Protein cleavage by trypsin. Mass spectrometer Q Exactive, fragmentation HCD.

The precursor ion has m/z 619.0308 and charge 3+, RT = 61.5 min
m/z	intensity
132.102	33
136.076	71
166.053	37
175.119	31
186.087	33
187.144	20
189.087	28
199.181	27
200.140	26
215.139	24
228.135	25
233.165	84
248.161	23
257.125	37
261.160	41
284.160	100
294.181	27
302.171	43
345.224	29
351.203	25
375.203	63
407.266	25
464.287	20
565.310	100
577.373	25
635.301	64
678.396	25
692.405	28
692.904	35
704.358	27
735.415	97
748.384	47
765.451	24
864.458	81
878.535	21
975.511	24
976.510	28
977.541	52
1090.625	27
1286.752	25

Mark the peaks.
- y1, 175.119
- y3, 345.224
- y5, 565.310
- y6, 678.396
- y7, 735.415
- y8, 864.458
- y9, 977.541
- y10, 1090.625
- y12, 1286.752
- y13^2, 692.405
- b2, 189.087
- b3, 302.171
- b8, 765.451
- b9, 878.535
- b3-H2O, 284.160
- internal TL-CO, 187.144
- internal TL, 215.139
- internal GLG, 228.135
- internal PPV, 294.181
- internal GPPV, 351.203
- internal PPVL, 407.266
- immonium Y, 136.076
- y13^2 isotope, 692.904

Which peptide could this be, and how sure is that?
STLLGPPVLLEGLGYGLR
Certainty: confident
Close rivals: none